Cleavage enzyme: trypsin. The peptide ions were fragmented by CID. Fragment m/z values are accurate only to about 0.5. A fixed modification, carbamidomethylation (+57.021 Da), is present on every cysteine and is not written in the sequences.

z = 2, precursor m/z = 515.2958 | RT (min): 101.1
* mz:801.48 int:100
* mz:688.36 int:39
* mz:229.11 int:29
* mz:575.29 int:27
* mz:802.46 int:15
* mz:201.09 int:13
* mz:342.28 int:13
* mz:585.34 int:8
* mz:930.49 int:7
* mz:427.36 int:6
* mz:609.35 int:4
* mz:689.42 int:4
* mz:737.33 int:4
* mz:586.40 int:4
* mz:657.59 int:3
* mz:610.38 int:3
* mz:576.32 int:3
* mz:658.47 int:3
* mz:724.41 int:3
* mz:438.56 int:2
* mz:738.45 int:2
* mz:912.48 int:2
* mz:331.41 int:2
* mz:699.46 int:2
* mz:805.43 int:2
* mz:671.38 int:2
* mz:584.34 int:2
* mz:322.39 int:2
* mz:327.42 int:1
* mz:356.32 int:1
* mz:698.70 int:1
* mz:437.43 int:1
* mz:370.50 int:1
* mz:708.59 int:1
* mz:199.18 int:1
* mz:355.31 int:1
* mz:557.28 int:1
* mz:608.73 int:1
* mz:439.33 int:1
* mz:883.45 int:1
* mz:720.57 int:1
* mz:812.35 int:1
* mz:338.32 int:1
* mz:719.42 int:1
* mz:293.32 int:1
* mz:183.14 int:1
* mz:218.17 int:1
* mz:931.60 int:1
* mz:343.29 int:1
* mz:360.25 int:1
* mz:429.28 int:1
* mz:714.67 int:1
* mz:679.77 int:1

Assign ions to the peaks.
575.29 is y5, 688.36 is y6 +I, 801.48 is y7 +L, 930.49 is y8 +E, 229.11 is b2 +VE, 342.28 is b3 +L, 427.36 is a4, 201.09 is a2 or y2-17, 576.32 is y5 M+1, 689.42 is y6 M+1, 802.46 is y7 M+1, 931.60 is y8 M+1

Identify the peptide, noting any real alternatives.
1. VELIEDLAK (99%)

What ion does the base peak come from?
At m/z 801.48: y7, corresponding to the last 7 residues (LIEDLAK), charge 1+.

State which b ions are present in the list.
b2 and b3.

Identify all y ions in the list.
y5, y6, y7 and y8.